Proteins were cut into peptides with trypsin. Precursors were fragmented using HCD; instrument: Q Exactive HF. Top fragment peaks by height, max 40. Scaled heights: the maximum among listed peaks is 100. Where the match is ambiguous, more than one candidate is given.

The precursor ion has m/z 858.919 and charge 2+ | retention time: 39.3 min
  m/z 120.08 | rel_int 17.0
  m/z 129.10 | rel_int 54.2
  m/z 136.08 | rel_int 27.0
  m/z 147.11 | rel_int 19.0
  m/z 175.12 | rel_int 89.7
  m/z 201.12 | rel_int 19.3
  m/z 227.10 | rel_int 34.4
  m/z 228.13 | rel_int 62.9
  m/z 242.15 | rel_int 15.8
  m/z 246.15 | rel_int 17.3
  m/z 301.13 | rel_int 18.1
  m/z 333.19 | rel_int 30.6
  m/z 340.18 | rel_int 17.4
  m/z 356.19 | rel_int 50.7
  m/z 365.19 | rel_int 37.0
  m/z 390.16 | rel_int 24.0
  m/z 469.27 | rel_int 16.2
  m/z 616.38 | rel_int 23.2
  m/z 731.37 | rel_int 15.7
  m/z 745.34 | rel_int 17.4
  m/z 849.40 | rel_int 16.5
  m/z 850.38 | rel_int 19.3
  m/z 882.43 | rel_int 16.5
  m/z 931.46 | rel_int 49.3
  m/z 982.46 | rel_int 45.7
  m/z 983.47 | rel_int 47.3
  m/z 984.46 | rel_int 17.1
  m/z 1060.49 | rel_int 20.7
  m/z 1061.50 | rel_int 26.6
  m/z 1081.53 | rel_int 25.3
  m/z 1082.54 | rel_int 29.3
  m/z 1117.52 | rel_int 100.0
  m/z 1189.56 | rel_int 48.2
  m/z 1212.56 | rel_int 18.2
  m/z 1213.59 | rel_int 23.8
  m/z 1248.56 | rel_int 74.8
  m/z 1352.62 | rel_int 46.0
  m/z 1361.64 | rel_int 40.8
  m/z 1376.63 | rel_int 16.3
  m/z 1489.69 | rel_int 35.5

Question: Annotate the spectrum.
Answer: 175.12: y1 | 228.13: b2 | 242.15: int(QL) | 356.19: b3 | 469.27: b4 | 731.37: y6 | 931.46: y8 | 1060.49: y9 | 1061.50: y9 M+1 | 1117.52: y10 | 1248.56: y11 | 1361.64: y12 | 1489.69: y13

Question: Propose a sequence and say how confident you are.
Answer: VQQLMGEAENSNLQR - very high, 99%

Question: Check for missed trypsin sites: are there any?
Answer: None were missed.

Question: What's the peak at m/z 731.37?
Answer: m/z 731.37 is identified as y6, representing the last 6 residues (NSNLQR), charge 1+.

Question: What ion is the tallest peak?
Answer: That's y10 at m/z 1117.52, in other words the last 10 residues (GEAENSNLQR), charge 1+.